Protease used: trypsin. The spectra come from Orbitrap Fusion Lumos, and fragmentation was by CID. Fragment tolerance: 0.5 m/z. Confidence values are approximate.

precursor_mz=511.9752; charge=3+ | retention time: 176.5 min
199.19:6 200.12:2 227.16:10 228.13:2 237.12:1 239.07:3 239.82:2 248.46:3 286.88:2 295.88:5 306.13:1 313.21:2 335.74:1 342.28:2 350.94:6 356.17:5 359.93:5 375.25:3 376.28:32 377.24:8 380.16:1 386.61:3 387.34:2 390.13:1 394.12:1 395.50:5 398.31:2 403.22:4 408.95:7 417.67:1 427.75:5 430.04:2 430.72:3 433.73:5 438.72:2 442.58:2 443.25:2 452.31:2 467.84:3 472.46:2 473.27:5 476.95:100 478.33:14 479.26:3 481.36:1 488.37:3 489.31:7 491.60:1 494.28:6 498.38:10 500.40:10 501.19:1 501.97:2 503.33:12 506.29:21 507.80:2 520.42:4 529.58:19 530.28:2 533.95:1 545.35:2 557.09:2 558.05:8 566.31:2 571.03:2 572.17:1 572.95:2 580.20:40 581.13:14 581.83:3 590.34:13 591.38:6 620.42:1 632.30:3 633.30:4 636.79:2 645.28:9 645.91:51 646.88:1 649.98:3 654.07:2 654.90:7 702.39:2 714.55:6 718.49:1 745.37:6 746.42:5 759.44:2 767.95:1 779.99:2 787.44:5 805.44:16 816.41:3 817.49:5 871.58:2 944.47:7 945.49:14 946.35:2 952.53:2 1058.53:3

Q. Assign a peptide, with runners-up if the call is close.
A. LLEFELAQLTK[+229.1629]
Confidence: secure, 99%

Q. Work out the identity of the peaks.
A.
| m/z | ion |
|---|---|
| 199.19 | a2 |
| 227.16 | b2 |
| 356.17 | b3 |
| 376.28 | y1 |
| 377.24 | y1 13C |
| 503.33 | b4 |
| 506.29 | precursor-H2O+++ |
| 529.58 | b9++ |
| 580.20 | b10++ |
| 590.34 | y3 |
| 591.38 | y3 13C |
| 632.30 | b5 |
| 645.28 | y9-H2O++ |
| 745.37 | b6 |
| 816.41 | b7 |
| 944.47 | b8 |